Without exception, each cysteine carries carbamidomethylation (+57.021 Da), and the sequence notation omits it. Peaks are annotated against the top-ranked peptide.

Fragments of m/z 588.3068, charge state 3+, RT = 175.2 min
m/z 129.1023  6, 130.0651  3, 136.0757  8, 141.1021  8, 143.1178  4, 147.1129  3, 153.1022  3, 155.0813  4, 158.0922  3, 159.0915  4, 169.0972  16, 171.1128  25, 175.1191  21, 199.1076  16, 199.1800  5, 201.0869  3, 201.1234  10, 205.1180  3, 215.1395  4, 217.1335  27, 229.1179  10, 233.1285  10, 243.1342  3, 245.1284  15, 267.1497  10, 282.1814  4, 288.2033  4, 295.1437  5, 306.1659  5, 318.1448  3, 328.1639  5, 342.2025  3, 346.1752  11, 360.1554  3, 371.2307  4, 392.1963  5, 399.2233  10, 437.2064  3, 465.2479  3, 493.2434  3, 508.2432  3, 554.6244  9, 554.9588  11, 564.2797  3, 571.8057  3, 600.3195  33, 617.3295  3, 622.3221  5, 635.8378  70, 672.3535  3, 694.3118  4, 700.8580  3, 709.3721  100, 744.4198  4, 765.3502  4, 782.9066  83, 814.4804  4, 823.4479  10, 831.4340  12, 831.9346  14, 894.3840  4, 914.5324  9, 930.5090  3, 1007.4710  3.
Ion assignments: y(1) = 175.1191; y(2) = 288.2033; y(6) = 823.4479; y(8)^2+ = 571.8057; y(9)^2+ = 600.3195; y(10)^2+ = 635.8378; y(11)^2+ = 709.3721; y(12)^2+ = 782.9066; y(13)^2+ = 831.4340; y(13)^3+ = 554.6244; b(2) = 199.1076; b(3) = 346.1752; b(4) = 493.2434; b(5) = 564.2797; y(1)-NH3 = 158.0922; y(11)-NH3^2+ = 700.8580; b(3)-H2O = 328.1639; a(2) = 171.1128; a(4) = 465.2479; int. PF-CO = 217.1335; int. PF = 245.1284; int. FF-CO = 267.1497; int. FF = 295.1437; int. PFF = 392.1963; Imm-Y = 136.0757; y(13)^3+ isotope = 554.9588; y(13)^2+ isotope = 831.9346
Top candidate: TPFFAGYRPQFYIR
Match confidence: firm, 99%
PTMs: none | Elemental formula: C87H119N21O19 | Monoisotopic mass: 1761.8991 Da | Precursor error: -0.3 ppm | Matched intensity: 74% | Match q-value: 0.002 | Neutral mass: 1761.899 Da | Peptide ends: one end was not made by the enzyme

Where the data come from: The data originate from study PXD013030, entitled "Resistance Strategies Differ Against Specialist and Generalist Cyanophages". Conditions of this sample: organism: Synechococcus; treatment: cyanophage infection. Enzymatic digestion was performed using trypsin. Mass spectrometer: Q Exactive. Fragmentation method: HCD.